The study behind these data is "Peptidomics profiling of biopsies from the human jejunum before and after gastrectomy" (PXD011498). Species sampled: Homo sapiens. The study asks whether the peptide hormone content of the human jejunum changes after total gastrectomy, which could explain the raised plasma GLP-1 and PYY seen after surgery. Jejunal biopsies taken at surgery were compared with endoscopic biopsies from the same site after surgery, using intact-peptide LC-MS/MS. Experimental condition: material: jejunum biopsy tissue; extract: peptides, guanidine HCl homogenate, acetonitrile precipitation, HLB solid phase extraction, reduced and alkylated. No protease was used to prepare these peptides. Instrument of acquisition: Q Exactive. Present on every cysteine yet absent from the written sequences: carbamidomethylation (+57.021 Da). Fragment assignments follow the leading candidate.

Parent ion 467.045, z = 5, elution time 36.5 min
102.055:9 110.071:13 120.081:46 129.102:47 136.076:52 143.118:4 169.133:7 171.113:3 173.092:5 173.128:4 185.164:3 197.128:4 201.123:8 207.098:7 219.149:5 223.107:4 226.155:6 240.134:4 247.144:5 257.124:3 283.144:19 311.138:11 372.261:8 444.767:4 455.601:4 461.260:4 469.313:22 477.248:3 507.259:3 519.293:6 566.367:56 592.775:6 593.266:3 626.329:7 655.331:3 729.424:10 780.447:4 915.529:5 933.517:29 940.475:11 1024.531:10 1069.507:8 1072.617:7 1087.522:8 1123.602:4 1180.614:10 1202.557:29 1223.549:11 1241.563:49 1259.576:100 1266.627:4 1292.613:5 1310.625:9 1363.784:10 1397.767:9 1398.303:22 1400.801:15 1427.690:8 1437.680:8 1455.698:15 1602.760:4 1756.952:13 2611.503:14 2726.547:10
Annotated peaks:
a1 102.055
imm(F) 120.081
y1-H2O 129.102
imm(Y) 136.076
int(GL-CO) 143.118
int(PV-CO) 169.133
int(GL) 171.113
int(PV) 197.128
int(VF-CO) 219.149
int(PK) 226.155
int(VF) 247.144
int(FY-CO) 283.144
int(FY) 311.138
y3 372.261
y4 469.313
int(PVFY) 507.259
y5 566.367
b10-H2O 2+ 592.775
b10-NH3 2+ 593.266
y6 729.424
b7-H2O 780.447
b8-H2O 940.475
b9-H2O 1069.507
y9 1072.617
b9 1087.522
b10 1202.557
b11-H2O 1241.563
b11 1259.576
b13-H2O 1437.680
b13 1455.698
b14 1602.760
Candidate sequences:
1. ESRGLRVCEDGPVFYPPPKK: 0.90
Backbone bonds with an ion: 8 of 19; Organism: Homo sapiens; Precursor neutral mass: 2330.189 Da; Residues whose order the peaks leave open: E1-E9, P12-V13, P18-K20